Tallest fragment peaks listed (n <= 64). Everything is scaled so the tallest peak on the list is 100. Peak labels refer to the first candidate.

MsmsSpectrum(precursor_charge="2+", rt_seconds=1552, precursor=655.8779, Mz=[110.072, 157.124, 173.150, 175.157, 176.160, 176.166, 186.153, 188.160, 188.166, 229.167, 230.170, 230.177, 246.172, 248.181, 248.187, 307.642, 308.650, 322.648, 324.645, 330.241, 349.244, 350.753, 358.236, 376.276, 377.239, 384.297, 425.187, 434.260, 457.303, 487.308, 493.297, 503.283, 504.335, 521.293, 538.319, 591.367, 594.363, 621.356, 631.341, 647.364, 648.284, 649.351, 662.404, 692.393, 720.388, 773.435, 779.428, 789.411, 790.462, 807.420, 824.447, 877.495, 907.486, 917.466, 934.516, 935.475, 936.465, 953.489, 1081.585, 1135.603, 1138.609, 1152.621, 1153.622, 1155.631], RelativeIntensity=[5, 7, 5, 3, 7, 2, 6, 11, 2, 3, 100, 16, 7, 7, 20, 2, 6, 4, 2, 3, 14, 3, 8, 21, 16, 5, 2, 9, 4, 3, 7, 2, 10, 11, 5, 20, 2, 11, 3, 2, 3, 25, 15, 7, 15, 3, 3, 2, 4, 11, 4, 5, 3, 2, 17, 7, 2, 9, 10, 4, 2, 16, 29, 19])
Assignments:
| m/z | ion |
|---|---|
| 376.276 | y1 |
| 504.335 | y2 |
| 591.367 | y3 |
| 662.404 | y4 |
| 790.462 | y5 |
| 877.495 | y6 |
| 934.516 | y7 |
| 377.239 | b1 |
| 434.260 | b2 |
| 521.293 | b3 |
| 649.351 | b4 |
| 720.388 | b5 |
| 807.420 | b6 |
| 935.475 | b7 |
| 487.308 | y2-NH3 |
| 773.435 | y5-NH3 |
| 503.283 | b3-H2O |
| 631.341 | b4-H2O |
| 789.411 | b6-H2O |
| 917.466 | b7-H2O |
| 349.244 | a1 |
| 493.297 | a3 |
| 621.356 | a4 |
| 692.393 | a5 |
| 779.428 | a6 |
| 907.486 | a7 |
| 647.364 | precursor-NH3++ |
| 230.170 | cleaved tag |
Peptide: [TMT6plex]-FGSQASQK[TMT6plex]
Estimated probability: 99%
Alternative assignments: -
PTMs: a TMT 6/10/11-plex tag on the N-terminus and a TMT 6/10/11-plex tag on K8 | Monoisotopic mass: 1309.7396 Da | Intensity explained: 59% | Bond coverage: 7 of 7 | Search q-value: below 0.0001 | Order taken from the database: none

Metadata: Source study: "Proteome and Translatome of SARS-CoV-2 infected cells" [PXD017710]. Derived from Homo sapiens. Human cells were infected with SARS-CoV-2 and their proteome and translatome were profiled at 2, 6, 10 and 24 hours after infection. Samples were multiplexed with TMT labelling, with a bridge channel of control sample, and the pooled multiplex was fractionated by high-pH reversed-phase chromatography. Sample details: run type: fraction series; material: cells; fraction: 6. The peptides come from proteins digested with trypsin. Instrument = Q Exactive HF; fragmentation = HCD.